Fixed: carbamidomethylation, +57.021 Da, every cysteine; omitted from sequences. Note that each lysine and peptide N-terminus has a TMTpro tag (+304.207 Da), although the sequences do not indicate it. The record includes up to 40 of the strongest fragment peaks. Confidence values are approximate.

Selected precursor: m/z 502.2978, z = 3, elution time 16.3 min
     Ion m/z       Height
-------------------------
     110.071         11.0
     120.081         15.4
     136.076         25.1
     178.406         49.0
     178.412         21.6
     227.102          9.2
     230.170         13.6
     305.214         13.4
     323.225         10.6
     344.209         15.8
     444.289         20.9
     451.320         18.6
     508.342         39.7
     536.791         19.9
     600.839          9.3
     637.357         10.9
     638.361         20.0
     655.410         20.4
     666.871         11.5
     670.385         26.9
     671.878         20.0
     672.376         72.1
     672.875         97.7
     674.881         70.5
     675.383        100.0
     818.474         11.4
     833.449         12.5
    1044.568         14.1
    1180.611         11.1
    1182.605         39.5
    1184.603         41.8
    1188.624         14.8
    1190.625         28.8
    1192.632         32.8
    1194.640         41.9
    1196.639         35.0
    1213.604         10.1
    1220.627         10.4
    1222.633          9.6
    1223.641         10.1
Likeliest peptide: RPEYFGK (confidence 99%)
Modifications: only the fixed ones | Elemental formula: C58[13C]14H111N13[15N]4O17 | Error: +1.4 ppm | Intensity explained: 20% | Bond coverage: 5 of 6 | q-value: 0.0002 | From protein: CCR4-NOT transcription complex subunit 4 (CNOT4, O95628) | Protein's organism: Homo sapiens | Neutral mass: 1503.872 Da
Explained peaks:
| m/z | ion |
|---|---|
| 508.342 | y2 |
| 670.385 | b3-NH3 |
| 136.076 | Imm-Y |
| 655.410 | y3 |
| 451.320 | y1 |
| 344.209 | b3^2 |
| 120.081 | Imm-F |
| 1044.568 | y6 |
| 305.214 | cleaved tag |
| 833.449 | b4-NH3 |
| 818.474 | y4 |

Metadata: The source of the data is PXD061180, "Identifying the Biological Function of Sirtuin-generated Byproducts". Organism(s): Homo sapiens. Recorded for this sample: strain: HCT116; material: cell lysate; extract: soluble fraction after 48-58 °C heat gradient; multiplexed treatments: water control, O-acetyl-ADP-ribose, ADP-ribose, nicotinamide, NAD, AMP (1 mM each). Proteins were cut into peptides with trypsin. Acquisition details: instrument Orbitrap Fusion Lumos, fragmentation HCD.